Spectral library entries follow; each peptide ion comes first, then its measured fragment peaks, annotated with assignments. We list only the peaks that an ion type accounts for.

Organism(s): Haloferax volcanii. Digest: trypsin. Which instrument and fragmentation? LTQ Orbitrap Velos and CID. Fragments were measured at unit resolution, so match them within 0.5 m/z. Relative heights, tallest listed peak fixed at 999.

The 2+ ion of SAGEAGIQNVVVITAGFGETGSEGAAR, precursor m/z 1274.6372
MZ:1310.8 | rel:999 | annotation:y14 / MZ:1522.8 | rel:622 | annotation:y16
MZ:1423.8 | rel:601 | annotation:y15 / MZ:1138.6 | rel:533 | annotation:y12
MZ:1621.9 | rel:509 | annotation:y17 / MZ:1523.9 | rel:451 | annotation:y16 isotope
MZ:1209.6 | rel:406 | annotation:y13 / MZ:1311.7 | rel:375 | annotation:y14 isotope
MZ:1424.8 | rel:283 | annotation:y15 isotope / MZ:1026.6 | rel:278 | annotation:b11
MZ:1125.7 | rel:265 | annotation:b12 / MZ:1623.0 | rel:251 | annotation:y17 isotope
MZ:934.5 | rel:236 | annotation:y10 / MZ:1139.5 | rel:212 | annotation:y12 isotope
MZ:1238.8 | rel:156 | annotation:b13 / MZ:1835.0 | rel:144 | annotation:y19
MZ:1210.7 | rel:137 | annotation:y13 isotope / MZ:1239.7 | rel:137 | annotation:b13 isotope
MZ:1081.7 | rel:134 | annotation:y11 / MZ:1963.1 | rel:115 | annotation:y20
MZ:1008.6 | rel:112 | annotation:b11-H2O / MZ:1108.7 | rel:112 | annotation:b12-NH3
MZ:1393.7 | rel:107 | annotation:b15-NH3 / MZ:647.4 | rel:103 | annotation:y7
MZ:1410.8 | rel:102 | annotation:b15 / MZ:1836.1 | rel:100 | annotation:y19 isotope
MZ:1964.1 | rel:98 | annotation:y20 isotope / MZ:748.4 | rel:89 | annotation:y8
MZ:1405.8 | rel:88 | annotation:y15-H2O / MZ:927.5 | rel:83 | annotation:b10
MZ:1231.2 | rel:81 | annotation:y26²⁺ / MZ:1097.6 | rel:72 | annotation:a12
MZ:1126.7 | rel:67 | annotation:b12 isotope / MZ:1339.8 | rel:66 | annotation:b14
MZ:1340.8 | rel:59 | annotation:b14 isotope / MZ:1597.9 | rel:58 | annotation:b17-NH3
MZ:1467.9 | rel:54 | annotation:b16 / MZ:1102.7 | rel:52 | annotation:y23²⁺
MZ:1505.7 | rel:51 | annotation:y16-NH3
Reliability: near certain, 99%

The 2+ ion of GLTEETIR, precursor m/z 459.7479
MZ:450.6 | rel:999 | annotation:precursor-H2O²⁺ / MZ:374.6 | rel:92 | annotation:y6²⁺
MZ:748.4 | rel:76 | annotation:y6 / MZ:647.4 | rel:42 | annotation:y5
MZ:518.3 | rel:30 | annotation:y4 / MZ:244.1 | rel:28 | annotation:a3
MZ:389.2 | rel:23 | annotation:y3
Reliability: near certain, 99%